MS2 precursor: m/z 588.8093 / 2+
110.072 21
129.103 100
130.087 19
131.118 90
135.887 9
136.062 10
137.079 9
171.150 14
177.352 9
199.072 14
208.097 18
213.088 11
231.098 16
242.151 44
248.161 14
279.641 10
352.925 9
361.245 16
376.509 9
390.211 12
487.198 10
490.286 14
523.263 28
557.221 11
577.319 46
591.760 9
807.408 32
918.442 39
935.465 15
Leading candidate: LQQTESELTK
Confidence: confident, 99%
PTMs: none | Chemical formula: C49H85N13O20 | Cleavages seen: 6 of 9 | Source protein: Tropomyosin (A0A913WTM8) | Location: 135-144 | Order not shown by the fragments: L1-Q2, T4-E5, T9-K10
Marked peaks: 129.103 y1-H2O; 130.087 y1-NH3; 213.088 int(TE-H2O); 231.098 int(TE); 242.151 b2; 248.161 y2; 361.245 y3; 490.286 y4; 523.263 y9-H2O^2; 577.319 y5; 807.408 y7; 918.442 y8-NH3; 935.465 y8

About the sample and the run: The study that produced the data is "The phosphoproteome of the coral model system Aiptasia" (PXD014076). Material from Exaiptasia diaphana was analysed. Sample details: material: whole anemones; extract: TiO2 phosphopeptide enrichment after high pH fractionation. Protease: trypsin. Processing: isotope clusters collapsed and converted to charge 1; other peaks left as measured.